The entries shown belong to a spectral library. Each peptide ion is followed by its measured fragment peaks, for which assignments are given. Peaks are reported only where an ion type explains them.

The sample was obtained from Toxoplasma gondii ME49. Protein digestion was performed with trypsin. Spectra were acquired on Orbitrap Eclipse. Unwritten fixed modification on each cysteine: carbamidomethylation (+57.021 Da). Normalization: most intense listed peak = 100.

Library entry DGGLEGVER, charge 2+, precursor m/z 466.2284
- 86.096;92 "Imm-L/I"
- 88.039;10 "a1"
- 102.055;9 "Imm-E"
- 112.086;5 "Imm-R-NH3"
- 143.118;16 "int. GL-CO"
- 145.061;10 "a2"
- 158.092;7 "y1-NH3"
- 171.113;8 "int. GL"
- 173.056;29 "b2"
- 175.119;32 "y1"
- 187.072;6 "int. EG"
- 215.139;6 "int. LE-CO"
- 230.077;57 "b3"
- 243.134;9 "int. LE"
- 304.160;11 "y2"
- 315.166;7 "a4"
- 343.163;5 "b4"
- 403.232;6 "y3"
- 460.252;76 "y4"
- 571.284;21 "y5-H2O"
- 589.294;100 "y5"
- 702.380;15 "y6"
- 759.401;22 "y7"
ID confidence: very high, 99%